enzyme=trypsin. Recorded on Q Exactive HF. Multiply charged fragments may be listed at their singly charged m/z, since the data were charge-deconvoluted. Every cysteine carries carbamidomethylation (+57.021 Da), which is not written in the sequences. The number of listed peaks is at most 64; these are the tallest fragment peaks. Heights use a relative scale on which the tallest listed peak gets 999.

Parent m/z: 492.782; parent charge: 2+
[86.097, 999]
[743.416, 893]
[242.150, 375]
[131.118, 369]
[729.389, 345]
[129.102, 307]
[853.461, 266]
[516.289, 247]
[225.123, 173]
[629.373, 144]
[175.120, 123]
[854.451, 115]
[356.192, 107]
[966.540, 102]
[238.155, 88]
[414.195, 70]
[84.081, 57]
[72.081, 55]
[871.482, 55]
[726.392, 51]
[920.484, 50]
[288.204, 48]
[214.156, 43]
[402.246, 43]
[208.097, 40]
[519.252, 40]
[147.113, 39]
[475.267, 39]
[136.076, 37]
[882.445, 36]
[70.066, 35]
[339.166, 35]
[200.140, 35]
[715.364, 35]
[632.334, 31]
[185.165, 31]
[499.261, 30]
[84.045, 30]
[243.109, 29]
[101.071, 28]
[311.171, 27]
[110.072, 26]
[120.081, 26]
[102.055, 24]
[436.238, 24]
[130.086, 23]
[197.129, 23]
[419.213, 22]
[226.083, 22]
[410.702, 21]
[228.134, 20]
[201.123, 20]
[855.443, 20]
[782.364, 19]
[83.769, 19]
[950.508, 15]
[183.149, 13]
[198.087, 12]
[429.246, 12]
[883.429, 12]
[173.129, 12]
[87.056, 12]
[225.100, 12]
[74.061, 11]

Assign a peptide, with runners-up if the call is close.
LQNINNIR, probability 0.99

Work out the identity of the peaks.
| m/z | ion |
|---|---|
| 84.045 | immonium Q-NH3 |
| 86.097 | immonium L/I |
| 87.056 | immonium N |
| 101.071 | immonium Q |
| 175.120 | y1 |
| 200.140 | int. NI-CO |
| 214.156 | a2 |
| 225.123 | b2-NH3 |
| 228.134 | int. NI |
| 242.150 | b2 |
| 243.109 | int. QN |
| 288.204 | y2 |
| 339.166 | b3-NH3 |
| 356.192 | b3 |
| 402.246 | y3 |
| 436.238 | y7 2+ |
| 499.261 | y4-NH3 |
| 516.289 | y4 |
| 629.373 | y5 |
| 726.392 | y6-NH3 |
| 743.416 | y6 |
| 854.451 | y7-NH3 |
| 871.482 | y7 |

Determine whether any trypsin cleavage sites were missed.
No missed sites.

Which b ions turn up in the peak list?
b2 and b3.

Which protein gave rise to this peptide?
Transcription initiation factor IIE subunit beta (At4g20330, A0A178UVI2), residues 63 to 70.

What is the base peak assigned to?
m/z 86.097 = immonium L/I; the immonium ion of leucine or isoleucine.